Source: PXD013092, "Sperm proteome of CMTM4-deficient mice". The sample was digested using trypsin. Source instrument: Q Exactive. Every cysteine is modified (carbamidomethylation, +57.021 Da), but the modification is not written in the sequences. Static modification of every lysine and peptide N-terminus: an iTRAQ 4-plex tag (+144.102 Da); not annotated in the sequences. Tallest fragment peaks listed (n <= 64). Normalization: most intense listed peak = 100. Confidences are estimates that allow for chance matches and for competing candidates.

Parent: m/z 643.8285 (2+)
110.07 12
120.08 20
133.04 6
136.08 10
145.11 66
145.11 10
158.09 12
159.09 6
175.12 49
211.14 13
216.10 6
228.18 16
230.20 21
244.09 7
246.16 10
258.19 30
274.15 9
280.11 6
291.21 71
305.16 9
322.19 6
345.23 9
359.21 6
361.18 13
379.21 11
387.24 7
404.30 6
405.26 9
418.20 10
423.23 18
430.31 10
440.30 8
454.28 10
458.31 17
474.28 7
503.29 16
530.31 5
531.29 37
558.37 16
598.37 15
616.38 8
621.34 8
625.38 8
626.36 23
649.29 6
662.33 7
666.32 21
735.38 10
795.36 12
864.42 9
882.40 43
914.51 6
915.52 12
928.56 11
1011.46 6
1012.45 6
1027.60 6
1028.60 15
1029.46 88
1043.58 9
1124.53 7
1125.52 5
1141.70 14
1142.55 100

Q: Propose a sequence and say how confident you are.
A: LFSENETFR [99%]

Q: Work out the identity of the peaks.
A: {"120.08": "imm(F)", "145.11": "tag ion", "158.09": "y1-NH3", "175.12": "y1", "230.20": "a1", "258.19": "b1", "305.16": "y2-NH3", "322.19": "y2", "405.26": "b2", "423.23": "y3", "474.28": "b3-H2O", "621.34": "b4", "649.29": "y5-NH3", "666.32": "y5", "735.38": "b5", "795.36": "y6", "864.42": "b6", "882.40": "y7", "1011.46": "y8-H2O", "1012.45": "y8-NH3", "1029.46": "y8"}

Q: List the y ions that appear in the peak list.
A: y1, y2, y3, y5, y6, y7 and y8.

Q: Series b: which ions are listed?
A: b1, b2, b4, b5 and b6.

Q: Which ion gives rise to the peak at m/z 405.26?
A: m/z 405.26 is b2: the first 2 residues (LF), charge 1+.